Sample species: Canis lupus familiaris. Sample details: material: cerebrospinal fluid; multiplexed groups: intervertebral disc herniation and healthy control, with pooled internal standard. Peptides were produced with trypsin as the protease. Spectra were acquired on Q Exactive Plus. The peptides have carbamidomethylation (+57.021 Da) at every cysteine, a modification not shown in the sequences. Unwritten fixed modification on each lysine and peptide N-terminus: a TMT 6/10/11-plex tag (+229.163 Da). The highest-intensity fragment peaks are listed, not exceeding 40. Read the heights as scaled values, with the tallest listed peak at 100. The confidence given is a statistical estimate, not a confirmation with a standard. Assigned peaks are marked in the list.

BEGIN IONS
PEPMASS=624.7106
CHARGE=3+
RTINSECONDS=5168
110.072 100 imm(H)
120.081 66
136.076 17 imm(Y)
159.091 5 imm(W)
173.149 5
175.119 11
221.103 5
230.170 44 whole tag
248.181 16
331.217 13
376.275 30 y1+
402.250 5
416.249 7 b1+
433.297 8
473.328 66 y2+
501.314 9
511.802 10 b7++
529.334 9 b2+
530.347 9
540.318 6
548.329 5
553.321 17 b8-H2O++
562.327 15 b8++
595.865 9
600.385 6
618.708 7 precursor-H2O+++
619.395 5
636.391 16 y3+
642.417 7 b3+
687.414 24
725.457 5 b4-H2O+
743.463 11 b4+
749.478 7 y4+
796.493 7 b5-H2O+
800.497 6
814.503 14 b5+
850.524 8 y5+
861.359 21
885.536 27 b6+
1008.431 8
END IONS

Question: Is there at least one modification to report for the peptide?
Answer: The answer is no.

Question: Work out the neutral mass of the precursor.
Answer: The value is 1871.110 Da, the product of (m/z − 1.00728) and 3.

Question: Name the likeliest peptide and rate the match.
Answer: WILTAAHTLYPK
Confidence: high

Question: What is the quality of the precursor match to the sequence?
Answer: The error is +1.3 ppm relative to the theoretical m/z of 624.7098.

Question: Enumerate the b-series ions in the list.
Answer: b1, b2, b3, b4, b5, b6, b7 and b8.